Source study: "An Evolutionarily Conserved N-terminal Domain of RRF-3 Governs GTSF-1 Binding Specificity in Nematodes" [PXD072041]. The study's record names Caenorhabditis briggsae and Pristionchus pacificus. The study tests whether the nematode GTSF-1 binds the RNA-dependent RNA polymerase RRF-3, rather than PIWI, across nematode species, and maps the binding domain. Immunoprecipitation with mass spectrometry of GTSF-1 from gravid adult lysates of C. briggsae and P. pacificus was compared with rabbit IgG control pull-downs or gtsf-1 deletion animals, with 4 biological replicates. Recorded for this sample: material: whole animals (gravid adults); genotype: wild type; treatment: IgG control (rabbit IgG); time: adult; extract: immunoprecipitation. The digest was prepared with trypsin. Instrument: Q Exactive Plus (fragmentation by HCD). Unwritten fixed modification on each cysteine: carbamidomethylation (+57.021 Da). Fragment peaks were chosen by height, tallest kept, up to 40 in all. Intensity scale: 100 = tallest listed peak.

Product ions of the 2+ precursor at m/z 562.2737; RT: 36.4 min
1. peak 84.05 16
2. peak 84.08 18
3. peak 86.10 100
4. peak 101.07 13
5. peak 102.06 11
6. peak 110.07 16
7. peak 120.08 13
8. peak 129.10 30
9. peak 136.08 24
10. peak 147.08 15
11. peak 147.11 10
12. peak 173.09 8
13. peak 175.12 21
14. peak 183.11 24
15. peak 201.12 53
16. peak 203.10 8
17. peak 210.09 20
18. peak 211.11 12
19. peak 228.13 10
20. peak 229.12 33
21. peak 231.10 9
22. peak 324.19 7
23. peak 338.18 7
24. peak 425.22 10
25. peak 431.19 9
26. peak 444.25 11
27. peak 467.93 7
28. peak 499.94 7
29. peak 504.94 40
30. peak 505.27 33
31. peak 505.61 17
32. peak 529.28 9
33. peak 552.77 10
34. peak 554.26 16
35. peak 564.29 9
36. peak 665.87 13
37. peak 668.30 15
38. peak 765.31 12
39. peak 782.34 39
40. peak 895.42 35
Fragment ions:
175.12  y1 +R
338.18  y2 +Y
425.22  y3 +S
554.26  y4 +E
668.30  y5 +N
782.34  y6 +N
895.42  y7 +L
229.12  b2 +EV
765.31  y6-NH3
211.11  b2-H2O
324.19  b3-H2O
102.06  a1
201.12  a2
228.13  int(LN)
84.05  immonium E-H2O
86.10  immonium L/I
136.08  immonium Y
Proposed sequence: EVLNNESYR
Posterior probability: 0.99
Not ruled out: none found
Modified residues: none
Mass error: +2.0 ppm
Explained intensity: 55%
Protein's organism: Pristionchus pacificus
Observed mass: 1122.533 Da
Residues whose order the peaks leave open: E1-V2